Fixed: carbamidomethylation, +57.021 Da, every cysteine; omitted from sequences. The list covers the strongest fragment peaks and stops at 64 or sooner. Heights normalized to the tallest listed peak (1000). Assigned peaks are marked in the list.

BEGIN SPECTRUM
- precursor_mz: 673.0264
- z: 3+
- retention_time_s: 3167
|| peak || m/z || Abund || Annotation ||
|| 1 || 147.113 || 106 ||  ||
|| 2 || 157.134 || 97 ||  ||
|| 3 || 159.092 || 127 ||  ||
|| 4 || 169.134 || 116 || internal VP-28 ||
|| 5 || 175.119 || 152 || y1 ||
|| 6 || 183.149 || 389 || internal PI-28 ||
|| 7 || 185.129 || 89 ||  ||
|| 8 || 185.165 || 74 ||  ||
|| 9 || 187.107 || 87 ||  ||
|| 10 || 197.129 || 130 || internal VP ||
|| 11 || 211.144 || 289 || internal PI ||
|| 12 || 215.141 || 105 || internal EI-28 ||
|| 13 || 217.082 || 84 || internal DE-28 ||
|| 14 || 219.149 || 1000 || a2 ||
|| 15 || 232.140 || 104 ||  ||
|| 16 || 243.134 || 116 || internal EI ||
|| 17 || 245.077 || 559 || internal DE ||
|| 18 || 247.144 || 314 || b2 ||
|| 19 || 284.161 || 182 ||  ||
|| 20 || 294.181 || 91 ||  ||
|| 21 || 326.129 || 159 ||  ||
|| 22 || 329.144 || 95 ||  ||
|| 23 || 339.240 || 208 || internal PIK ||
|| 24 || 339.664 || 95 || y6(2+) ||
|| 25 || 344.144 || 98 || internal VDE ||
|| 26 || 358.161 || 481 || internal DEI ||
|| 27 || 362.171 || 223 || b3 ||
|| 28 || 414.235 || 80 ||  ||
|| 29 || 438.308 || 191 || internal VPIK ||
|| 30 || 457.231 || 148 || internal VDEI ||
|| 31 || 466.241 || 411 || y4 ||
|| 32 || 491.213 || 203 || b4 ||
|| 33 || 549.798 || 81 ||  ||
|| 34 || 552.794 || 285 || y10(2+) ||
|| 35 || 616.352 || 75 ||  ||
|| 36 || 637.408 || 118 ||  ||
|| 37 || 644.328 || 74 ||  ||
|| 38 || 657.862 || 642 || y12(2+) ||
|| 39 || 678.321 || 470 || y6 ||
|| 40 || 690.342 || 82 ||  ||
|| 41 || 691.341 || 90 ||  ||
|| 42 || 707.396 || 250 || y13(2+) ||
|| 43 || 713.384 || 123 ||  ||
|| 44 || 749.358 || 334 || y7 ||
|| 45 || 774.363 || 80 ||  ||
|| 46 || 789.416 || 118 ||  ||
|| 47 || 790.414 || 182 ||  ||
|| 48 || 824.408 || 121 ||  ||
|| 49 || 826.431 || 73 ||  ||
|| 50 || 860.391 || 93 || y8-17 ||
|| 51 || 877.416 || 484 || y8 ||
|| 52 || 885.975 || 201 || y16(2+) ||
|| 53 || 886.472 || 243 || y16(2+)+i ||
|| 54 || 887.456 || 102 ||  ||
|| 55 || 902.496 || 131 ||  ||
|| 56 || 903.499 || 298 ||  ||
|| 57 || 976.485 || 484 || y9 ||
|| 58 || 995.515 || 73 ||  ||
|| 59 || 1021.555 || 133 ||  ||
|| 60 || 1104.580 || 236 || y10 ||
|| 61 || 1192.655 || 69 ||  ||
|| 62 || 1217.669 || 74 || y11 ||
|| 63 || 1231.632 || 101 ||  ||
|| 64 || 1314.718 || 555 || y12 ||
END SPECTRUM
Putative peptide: FVDEIVPIKVQAPDGSFR, 90%
Mods: none; Molecular formula: C93H145N23O27; Monoisotopic mass: 2016.0680 Da; Intensity explained: 74%; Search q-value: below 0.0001; Species: Frankia alni; Precursor neutral mass: 2016.057 Da; Stretches of unproven order: F1-V2, P13-D14, G15-F17

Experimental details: The sample was taken from Frankia alni ACN14a. Recorded for this sample: strain: ACN14a. Proteins were proteolysed with trypsin. Instrument: Q Exactive.